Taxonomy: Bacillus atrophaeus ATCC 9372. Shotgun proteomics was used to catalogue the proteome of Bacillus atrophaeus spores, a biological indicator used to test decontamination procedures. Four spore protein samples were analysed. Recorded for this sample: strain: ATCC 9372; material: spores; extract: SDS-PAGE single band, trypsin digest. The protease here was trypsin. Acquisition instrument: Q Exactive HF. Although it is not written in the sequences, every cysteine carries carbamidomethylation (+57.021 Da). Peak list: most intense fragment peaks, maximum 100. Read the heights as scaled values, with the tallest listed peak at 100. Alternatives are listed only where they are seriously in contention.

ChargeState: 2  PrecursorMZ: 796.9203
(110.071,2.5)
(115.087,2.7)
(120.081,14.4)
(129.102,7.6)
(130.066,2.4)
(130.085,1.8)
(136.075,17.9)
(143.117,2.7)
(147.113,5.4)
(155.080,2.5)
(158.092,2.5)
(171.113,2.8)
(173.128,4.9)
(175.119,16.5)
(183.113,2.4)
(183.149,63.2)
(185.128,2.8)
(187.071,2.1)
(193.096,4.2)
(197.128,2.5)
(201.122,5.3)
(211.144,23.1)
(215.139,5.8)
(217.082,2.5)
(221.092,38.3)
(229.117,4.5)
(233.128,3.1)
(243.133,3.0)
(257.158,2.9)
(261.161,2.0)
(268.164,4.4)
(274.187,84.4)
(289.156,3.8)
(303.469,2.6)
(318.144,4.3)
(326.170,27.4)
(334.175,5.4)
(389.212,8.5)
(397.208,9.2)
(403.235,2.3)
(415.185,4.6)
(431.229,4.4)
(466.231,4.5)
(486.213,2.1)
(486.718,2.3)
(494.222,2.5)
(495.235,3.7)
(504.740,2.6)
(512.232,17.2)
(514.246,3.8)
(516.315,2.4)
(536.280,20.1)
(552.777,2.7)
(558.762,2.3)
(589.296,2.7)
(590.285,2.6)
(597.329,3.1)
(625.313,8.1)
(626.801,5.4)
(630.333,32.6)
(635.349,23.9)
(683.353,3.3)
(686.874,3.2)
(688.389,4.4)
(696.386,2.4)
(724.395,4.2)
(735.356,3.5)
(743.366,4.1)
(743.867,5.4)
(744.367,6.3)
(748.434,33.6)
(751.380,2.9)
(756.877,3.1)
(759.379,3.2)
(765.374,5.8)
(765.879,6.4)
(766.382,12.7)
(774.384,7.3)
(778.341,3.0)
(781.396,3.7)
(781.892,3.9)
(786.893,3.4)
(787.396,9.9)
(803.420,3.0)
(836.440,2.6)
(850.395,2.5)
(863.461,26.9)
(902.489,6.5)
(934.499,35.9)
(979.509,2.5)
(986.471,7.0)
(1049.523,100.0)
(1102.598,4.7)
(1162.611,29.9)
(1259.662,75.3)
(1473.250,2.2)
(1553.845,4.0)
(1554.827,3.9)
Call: YGLPIDADLVFDVR (0.99)
Chemical formula: C74H113N17O22
Monoisotopic mass: 1591.8246 Da
Error: +0.9 ppm
Explained intensity: 74%
Protein match: Nucleotide-binding protein (BATR1942_15290, A0ABM5M1D5)
Residues: 182-195
Neutral mass: 1591.826 Da
Peak labels: 1049.52 is y9, 274.19 is y2, 1259.66 is y11, 183.15 is internal LP-CO, 221.09 is b2, 934.50 is y8, 748.43 is y6, 630.33 is y11(2+), 1162.61 is y10, 326.17 is internal PID, 863.46 is y7, 635.35 is y5, 211.14 is internal LP, 536.28 is y4, 136.08 is immonium Y, 512.23 is internal PIDAD, 175.12 is y1, 120.08 is immonium F, 397.21 is internal PIDA, 389.21 is y3, 334.18 is b3, 201.12 is internal ID-CO, 229.12 is internal ID, 431.23 is b4, 268.16 is internal GLP, 193.10 is a2, 686.87 is y12(2+), 257.16 is y2-NH3, 171.11 is internal GL, 143.12 is internal GL-CO, 158.09 is y1-NH3, 403.24 is a4, 187.07 is internal DA